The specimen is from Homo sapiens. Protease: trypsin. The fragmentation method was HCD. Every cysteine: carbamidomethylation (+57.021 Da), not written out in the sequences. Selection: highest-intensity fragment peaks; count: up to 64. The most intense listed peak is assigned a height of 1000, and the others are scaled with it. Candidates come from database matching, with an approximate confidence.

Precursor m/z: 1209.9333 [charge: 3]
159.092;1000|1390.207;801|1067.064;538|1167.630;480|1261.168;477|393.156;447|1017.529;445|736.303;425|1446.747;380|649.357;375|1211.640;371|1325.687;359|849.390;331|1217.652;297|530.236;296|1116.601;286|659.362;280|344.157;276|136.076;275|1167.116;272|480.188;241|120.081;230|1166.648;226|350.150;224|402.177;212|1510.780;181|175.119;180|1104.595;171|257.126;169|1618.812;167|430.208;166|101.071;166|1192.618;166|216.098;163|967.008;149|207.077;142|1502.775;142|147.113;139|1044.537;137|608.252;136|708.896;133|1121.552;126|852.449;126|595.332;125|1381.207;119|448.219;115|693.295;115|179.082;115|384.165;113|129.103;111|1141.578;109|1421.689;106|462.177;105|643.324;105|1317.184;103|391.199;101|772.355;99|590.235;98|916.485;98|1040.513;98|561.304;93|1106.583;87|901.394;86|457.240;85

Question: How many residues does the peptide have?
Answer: Number of residues: 32.

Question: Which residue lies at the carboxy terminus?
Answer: Arginine, written R.

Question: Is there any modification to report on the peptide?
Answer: Yes, it carries carbamylation on the N-terminus.

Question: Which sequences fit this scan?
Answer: (+43.01)-YWSQQIEESTTVVTTQSAEVGAAETTLTELRR
Conf.: high, 99%
Could also be: none

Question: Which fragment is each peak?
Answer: 101.07 = immonium Q, 136.08 = immonium Y, 159.09 = immonium W, 175.12 = y1, 179.08 = a1, 207.08 = b1, 216.10 = int. SQ, 257.13 = int. QQ, 344.16 = int. SQQ, 384.17 = int. WSQ-18, 393.16 = b2, 402.18 = int. WSQ, 457.24 = int. SQQI, 462.18 = b3-18, 480.19 = b3, 530.24 = int. WSQQ, 590.24 = b4-18, 595.33 = y10^2, 608.25 = b4, 659.36 = y12^2, 708.90 = y13^2, 736.30 = b5, 849.39 = b6, 852.45 = y16^2, 916.49 = y17^2, 967.01 = y18^2, 1017.53 = y19^2, 1067.06 = y20^2, 1116.60 = y21^2, 1167.12 = y22^2, 1217.65 = y23^2, 1261.17 = y24^2, 1317.18 = y25-17^2, 1325.69 = y25^2, 1381.21 = y26-18^2, 1390.21 = y26^2, 1446.75 = y27^2, 1510.78 = y28^2

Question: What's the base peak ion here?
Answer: It is immonium W at m/z 159.092: the immonium ion of tryptophan.